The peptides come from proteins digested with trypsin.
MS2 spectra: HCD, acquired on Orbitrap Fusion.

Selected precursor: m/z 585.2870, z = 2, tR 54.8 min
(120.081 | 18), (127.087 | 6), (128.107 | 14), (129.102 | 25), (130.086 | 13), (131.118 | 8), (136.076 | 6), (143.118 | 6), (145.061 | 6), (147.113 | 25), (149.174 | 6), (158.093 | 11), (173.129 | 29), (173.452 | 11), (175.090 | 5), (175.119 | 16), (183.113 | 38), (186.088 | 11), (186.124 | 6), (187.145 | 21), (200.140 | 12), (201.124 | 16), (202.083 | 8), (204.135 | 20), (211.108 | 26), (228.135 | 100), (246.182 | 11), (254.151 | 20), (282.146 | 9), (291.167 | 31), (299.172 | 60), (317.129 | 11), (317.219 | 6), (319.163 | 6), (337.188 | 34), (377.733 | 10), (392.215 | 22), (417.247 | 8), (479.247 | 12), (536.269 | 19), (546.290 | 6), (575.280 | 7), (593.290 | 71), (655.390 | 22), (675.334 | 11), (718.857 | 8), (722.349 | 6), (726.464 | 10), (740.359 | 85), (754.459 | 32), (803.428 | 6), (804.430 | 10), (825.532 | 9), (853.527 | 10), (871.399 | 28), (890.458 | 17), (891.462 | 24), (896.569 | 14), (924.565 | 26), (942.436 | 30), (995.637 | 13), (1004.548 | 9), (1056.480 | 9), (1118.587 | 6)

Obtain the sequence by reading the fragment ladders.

For the precursor at m/z 585.2870 in charge state 2+, the neutral mass is 1168.559 Da.

y ladder, starting at 19.018 for water plus a proton, read from the C-terminus:
y1 147.113: +128.095 = K
y2 204.135: +57.022 = G
y3 291.167: +87.032 = S
y4 392.215: +101.048 = T
y5 479.247: +87.032 = S
y6 536.269: +57.022 = G
y7 593.290: +57.021 = G
y8 740.359: +147.069 = F
y9 871.399: +131.040 = M
y10 942.436: +71.037 = A
y11 1056.480: +114.044 = N
Last y -> MH+ (whole peptide): 113.09 = L/I

b ions, from the N-terminus, starting at a proton (1.007):
b2 228.135: +227.128 = a gap consistent with A + R, or L/I + N, or Q + V
b3 299.172: +71.037 = A

We match the spectrum to LNAMFGGSTSGK, calculated mass 1168.555 Da. Telling L from I takes more than these masses.

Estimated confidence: near certain
Interpreted peaks: 147.113: y1; 204.135: y2; 291.167: y3; 392.215: y4; 479.247: y5; 536.269: y6; 593.290: y7; 740.359: y8; 871.399: y9; 942.436: y10; 1056.480: y11; 228.135: b2; 299.172: b3; 129.102: y1-H2O; 130.086: y1-NH3; 186.124: y2-H2O; 575.280: y7-H2O; 722.349: y8-H2O; 211.108: b2-NH3; 282.146: b3-NH3; 200.140: a2; 145.061: GS internal; 158.093: NA-CO internal; 186.088: NA internal; 202.083: GGS internal; 317.129: NAM internal; 120.081: F immonium